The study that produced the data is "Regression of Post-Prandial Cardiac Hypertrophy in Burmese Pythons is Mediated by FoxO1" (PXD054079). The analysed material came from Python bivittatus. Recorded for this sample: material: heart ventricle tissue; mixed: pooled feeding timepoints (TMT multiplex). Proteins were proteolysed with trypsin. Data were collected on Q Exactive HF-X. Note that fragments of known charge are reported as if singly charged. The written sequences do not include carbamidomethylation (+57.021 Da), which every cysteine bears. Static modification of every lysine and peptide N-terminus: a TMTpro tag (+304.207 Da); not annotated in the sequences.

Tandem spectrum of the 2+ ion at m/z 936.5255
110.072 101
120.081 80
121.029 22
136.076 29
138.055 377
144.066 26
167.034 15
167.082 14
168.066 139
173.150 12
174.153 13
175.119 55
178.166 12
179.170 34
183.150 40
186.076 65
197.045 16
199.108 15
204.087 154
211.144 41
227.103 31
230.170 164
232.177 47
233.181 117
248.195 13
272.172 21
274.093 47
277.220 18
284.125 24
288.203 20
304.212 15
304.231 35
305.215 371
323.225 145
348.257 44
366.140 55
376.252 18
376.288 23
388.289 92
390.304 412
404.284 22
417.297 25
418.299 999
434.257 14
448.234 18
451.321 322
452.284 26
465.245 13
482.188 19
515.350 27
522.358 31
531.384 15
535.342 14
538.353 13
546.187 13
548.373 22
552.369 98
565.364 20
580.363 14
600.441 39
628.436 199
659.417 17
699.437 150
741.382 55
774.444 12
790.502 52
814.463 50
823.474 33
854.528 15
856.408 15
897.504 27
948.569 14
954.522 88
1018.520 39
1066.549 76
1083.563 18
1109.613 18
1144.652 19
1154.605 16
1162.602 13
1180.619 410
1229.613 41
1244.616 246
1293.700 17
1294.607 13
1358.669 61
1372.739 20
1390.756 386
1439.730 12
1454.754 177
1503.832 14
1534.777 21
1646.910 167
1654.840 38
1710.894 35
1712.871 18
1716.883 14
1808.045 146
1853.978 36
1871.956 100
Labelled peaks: y1 (451.321); y2 (552.369); y3 (699.437); y4 (814.463); y6 (1018.520); y8 (1244.616); y10 (1454.754); b1 (418.299); b2 (515.350); b3 (628.436); b5 (854.528); y2-NH3 (535.342); y5-CH4SO (897.504); y6-CH4SO (954.522); y7-CH4SO (1083.563); y8-CH4SO (1180.619); y9-CH4SO (1293.700); y10-CH4SO (1390.756); b8-CH4SO (1109.613); a1 (390.304); a3 (600.441); int PEG (284.125); int PEGM(ox)D (546.187); F immonium (120.081); whole tag (305.215)
Top candidate: IPLPEGM(ox)DFTK 99%
Mods: oxidation on M7; Calculated mass: 1871.0360 Da; Precursor error: +0.3 ppm; Matched intensity: 56%; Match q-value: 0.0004; Measured neutral mass: 1871.036 Da; Order not fixed by the main ion series: P4-E5, G6-M7